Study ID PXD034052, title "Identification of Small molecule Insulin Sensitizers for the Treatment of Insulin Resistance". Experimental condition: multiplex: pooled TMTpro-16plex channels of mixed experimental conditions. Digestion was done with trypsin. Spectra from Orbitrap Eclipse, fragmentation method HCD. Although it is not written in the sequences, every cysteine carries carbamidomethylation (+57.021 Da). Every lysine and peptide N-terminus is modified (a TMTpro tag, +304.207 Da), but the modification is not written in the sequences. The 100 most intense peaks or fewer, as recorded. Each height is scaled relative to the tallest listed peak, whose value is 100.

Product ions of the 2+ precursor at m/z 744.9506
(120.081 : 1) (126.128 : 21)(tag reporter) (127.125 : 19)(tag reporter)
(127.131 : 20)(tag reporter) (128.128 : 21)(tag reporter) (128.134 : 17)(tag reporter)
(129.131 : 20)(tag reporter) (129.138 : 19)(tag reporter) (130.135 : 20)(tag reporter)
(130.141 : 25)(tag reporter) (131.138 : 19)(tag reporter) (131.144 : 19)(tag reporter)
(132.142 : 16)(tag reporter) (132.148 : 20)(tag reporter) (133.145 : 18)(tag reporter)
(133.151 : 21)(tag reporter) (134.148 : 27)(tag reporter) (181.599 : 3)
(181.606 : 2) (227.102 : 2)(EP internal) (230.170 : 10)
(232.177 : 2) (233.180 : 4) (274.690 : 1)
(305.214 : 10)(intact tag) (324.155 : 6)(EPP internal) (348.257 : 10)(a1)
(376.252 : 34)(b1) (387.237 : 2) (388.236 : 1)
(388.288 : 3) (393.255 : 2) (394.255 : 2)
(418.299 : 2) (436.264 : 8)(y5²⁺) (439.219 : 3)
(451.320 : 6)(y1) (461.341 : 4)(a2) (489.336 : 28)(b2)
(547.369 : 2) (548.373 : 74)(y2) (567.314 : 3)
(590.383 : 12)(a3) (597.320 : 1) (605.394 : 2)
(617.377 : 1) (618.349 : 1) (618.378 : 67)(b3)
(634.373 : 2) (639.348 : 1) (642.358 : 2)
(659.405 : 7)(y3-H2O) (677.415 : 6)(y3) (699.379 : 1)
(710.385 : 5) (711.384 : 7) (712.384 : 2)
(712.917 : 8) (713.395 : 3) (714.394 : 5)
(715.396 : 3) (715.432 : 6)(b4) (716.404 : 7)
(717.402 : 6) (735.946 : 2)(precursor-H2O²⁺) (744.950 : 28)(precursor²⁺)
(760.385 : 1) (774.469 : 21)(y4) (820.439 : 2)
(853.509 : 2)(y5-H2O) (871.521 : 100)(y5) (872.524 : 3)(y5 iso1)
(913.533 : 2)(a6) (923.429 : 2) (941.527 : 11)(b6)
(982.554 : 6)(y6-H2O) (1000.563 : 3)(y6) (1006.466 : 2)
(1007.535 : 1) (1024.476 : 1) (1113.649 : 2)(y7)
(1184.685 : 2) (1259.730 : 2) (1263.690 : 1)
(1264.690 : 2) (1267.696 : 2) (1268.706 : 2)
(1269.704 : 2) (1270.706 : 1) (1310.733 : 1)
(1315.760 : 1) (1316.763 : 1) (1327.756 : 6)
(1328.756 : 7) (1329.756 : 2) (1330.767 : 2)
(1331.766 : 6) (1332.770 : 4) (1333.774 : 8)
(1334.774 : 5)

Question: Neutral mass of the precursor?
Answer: In daltons, 1487.887, from (m/z − 1.00728) × 2.

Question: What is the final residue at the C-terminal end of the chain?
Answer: Lysine, K.

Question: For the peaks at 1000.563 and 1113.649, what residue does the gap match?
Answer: It works out to 113.086, which fits leucine or isoleucine (L/I) (residue mass 113.084).

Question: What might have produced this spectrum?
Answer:
1) ALEPPEPK | 99%